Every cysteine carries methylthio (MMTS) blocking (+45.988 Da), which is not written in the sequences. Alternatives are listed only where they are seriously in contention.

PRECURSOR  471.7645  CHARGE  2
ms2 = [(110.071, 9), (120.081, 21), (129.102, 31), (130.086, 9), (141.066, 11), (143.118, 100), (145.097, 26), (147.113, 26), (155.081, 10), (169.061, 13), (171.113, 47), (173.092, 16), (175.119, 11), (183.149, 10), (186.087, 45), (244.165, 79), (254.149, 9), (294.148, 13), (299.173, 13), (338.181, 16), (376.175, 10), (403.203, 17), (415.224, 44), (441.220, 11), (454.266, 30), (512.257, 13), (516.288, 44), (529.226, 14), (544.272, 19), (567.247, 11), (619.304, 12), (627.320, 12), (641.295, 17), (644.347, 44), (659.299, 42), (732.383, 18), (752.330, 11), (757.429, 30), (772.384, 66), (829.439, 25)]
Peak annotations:
ion	m/z
b2	186.087
y5	644.347
y4	516.288
y6	757.429
y3	403.203
b3	299.173
b2-NH3	169.061
y5-NH3	627.320
y1	175.119
Candidates:
1) ANLQLNNR	good, 90%
Calculated mass: 941.5043 Da
Explained intensity: 23%
Cleavages seen: 5 of 7
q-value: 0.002
Species: Rattus norvegicus
Measured neutral mass: 941.514 Da
Residues whose order the peaks leave open: A1-N2

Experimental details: The material is from Rattus norvegicus. Experimental condition: strain: BXH6 recombinant inbred; material: liver; genotype: wild type. Proteolysis was carried out with trypsin. Which instrument and fragmentation? Orbitrap Exploris 480 and HCD.